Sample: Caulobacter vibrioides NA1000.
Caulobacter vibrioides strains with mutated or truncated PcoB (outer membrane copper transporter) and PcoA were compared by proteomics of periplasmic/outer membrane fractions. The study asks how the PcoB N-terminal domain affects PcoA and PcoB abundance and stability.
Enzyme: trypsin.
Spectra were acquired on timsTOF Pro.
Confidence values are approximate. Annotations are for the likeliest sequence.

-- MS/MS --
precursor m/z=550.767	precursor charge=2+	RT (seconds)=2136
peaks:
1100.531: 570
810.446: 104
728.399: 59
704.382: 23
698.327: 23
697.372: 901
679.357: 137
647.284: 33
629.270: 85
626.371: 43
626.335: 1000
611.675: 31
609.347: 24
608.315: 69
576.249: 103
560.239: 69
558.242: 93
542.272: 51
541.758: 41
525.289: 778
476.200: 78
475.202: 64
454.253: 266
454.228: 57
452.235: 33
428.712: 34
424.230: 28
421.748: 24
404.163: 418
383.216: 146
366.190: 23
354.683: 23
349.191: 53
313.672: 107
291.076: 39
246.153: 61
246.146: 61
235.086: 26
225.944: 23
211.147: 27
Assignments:
626.34  y6+
697.37  y7+
525.29  y5+
1100.53  parent+
404.16  b3+
454.25  y4+
383.22  y3+
679.36  y7-H2O+
313.67  y6++
576.25  b5+
558.24  b5-H2O+
629.27  b6-H2O+
475.20  b4+
246.15  y2+
349.19  y7++
541.76  parent-H2O++
291.08  b2+
647.28  b6+
366.19  y3-NH3+
Best candidate: C[Pyro-carbamidomethyl]FLATAAHAR
P(correct): 75%
Close rivals: none close
Neutral mass: 1099.519 Da